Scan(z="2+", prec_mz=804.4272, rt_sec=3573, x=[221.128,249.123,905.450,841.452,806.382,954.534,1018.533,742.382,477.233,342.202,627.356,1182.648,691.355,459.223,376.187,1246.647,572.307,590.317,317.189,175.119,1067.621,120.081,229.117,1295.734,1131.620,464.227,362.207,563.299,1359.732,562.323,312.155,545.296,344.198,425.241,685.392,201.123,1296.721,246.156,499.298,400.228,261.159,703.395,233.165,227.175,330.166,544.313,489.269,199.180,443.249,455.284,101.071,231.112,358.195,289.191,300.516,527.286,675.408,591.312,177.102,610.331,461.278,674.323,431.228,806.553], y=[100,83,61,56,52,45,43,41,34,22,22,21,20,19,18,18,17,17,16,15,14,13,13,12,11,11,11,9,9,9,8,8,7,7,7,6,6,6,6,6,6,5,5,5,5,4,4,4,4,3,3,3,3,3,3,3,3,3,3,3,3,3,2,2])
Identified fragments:
mz,ion
175.119,y1 +R
246.156,y2 +A
317.189,y3 +A
464.227,y4 +M(+15.99)
563.299,y5 +V
691.355,y6 +Q
806.382,y7 +D
905.450,y8 +V
1018.533,y9 +L
1131.620,y10 +L
1246.647,y11 +D
1359.732,y12 +L
249.123,b2 +TF
362.207,b3 +L
477.233,b4 +D
590.317,b5 +L
703.395,b6 +L
400.228,y4-CH4SO
499.298,y5-CH4SO
627.356,y6-CH4SO
674.323,y6-NH3
742.382,y7-CH4SO
841.452,y8-CH4SO
954.534,y9-CH4SO
1067.621,y10-CH4SO
1182.648,y11-CH4SO
1295.734,y12-CH4SO
231.112,b2-H2O
344.198,b3-H2O
459.223,b4-H2O
572.307,b5-H2O
685.392,b6-H2O
221.128,a2
562.323,a5
675.408,a6
199.180,internal LL-CO
201.123,internal LD-CO
227.175,internal LL
229.117,internal LD
233.165,internal FL-CO
261.159,internal FL
342.202,internal LDL
376.187,internal FLD
455.284,internal LDLL
489.269,internal FLDL
101.071,imm. Q
120.081,imm. F
Potential peptides: {"TFLDLLVDQVM(+15.99)AAR": "firm, 99%"}
Elemental formula: C71H118N18O22S
Calculated monoisotopic mass: 1606.8389 Da
Mass error: +0.6 ppm
Bonds covered: 12 of 13
Observed mass: 1606.840 Da

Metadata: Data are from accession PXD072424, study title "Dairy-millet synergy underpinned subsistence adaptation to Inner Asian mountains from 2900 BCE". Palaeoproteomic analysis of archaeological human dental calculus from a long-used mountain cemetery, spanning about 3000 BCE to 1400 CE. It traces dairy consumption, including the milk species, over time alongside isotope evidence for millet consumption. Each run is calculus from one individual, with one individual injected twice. Sample details: organism: Homo sapiens; material: dental calculus; extract: EDTA demineralization, FASP tryptic digest. Proteins were proteolysed with trypsin. The mass spectrometer was Q Exactive HF.